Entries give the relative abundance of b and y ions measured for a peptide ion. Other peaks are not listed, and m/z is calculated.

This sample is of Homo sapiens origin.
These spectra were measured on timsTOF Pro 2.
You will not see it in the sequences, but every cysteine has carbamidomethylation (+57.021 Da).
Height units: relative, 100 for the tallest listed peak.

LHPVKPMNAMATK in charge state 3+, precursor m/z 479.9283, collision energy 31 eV
251.150|100.0 <b(2)>
319.198|45.8 <y(3)>
432.209|39.1 <y(8) 2+>
450.238|42.5 <y(4)>
496.257|52.0 <y(9) 2+>
521.275|27.9 <y(5)>
594.317|51.4 <y(11) 2+>
635.318|34.1 <y(6)>
766.359|69.3 <y(7)>
863.411|51.4 <y(8)>
988.540|38.0 <b(9)>
991.506|61.5 <y(9)>
1090.575|35.7 <y(10)>

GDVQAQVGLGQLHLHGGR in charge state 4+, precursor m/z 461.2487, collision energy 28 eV
232.140|27.1 <y(2)>
289.162|10.0 <y(3)>
338.686|60.8 <y(6) 2+>
426.221|31.7 <y(4)>
459.257|64.2 <y(8) 2+>
471.220|20.4 <b(5)>
487.768|41.3 <y(9) 2+>
539.305|32.9 <y(5)>
544.310|30.0 <y(10) 2+>
572.820|100.0 <y(11) 2+>
599.278|27.1 <b(6)>
622.355|48.8 <y(12) 2+>
676.364|68.8 <y(6)>
686.384|27.9 <y(13) 2+>
777.413|39.2 <b(15) 2+>
789.448|35.8 <y(7)>
917.506|35.8 <y(8)>
974.528|38.7 <y(9)>

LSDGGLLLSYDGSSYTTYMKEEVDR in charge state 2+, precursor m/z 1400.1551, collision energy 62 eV
647.299|46.1 <y(5)>
656.361|28.9 <b(7)>
775.394|49.2 <y(6)>
906.435|100.0 <y(7)>
1134.568|38.3 <b(11)>
1191.589|7.0 <b(12)>